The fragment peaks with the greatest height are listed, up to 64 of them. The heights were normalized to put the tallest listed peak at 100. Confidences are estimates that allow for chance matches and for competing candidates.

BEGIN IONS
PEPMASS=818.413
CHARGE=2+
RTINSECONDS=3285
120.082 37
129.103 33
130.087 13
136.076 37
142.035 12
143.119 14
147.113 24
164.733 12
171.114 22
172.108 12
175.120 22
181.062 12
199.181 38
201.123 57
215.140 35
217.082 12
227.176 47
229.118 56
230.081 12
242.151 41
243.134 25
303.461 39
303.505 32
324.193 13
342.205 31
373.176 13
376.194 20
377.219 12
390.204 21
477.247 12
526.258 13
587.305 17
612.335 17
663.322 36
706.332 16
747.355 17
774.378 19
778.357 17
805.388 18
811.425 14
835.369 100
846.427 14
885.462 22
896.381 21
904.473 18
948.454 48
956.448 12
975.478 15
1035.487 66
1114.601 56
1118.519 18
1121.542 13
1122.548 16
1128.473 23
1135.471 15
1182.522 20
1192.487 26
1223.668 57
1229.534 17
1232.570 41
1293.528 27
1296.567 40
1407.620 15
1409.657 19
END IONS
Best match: LLINM(ox)SIGDWTSNR (firm)
Mods: oxidation on M5
Elemental formula: C70H114N20O23S
Theoretical neutral mass: 1634.8086 Da
Explained intensity: 33%
Bonds covered: 11 of 13
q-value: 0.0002
Protein match: Replication protein A 70 kDa DNA-binding subunit (RPA1, Q24492)
Position in protein: 497-510
Organism: Drosophila melanogaster
Neutral mass: 1634.811 Da
Assigned peaks:
| m/z | ion |
|---|---|
| 835.369 | y7 |
| 1035.487 | y9 |
| 948.454 | y8 |
| 227.176 | b2 |
| 1232.570 | y11-CH4SO |
| 1296.567 | y11 |
| 199.181 | a2 |
| 663.322 | y5 |
| 175.120 | y1 |
| 1182.522 | y10 |
| 376.194 | y3 |
| 1409.657 | y12 |
| 1118.519 | y10-CH4SO |
| 778.357 | y6 |
| 477.247 | y4 |

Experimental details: Biological source: Drosophila melanogaster. Conditions of this sample: material: cultured cells; medium: Schneider's Drosophila medium; time: 48 h. The proteins underwent trypsin digestion. For these measurements the instrument was Q Exactive HF and fragmentation was done by HCD.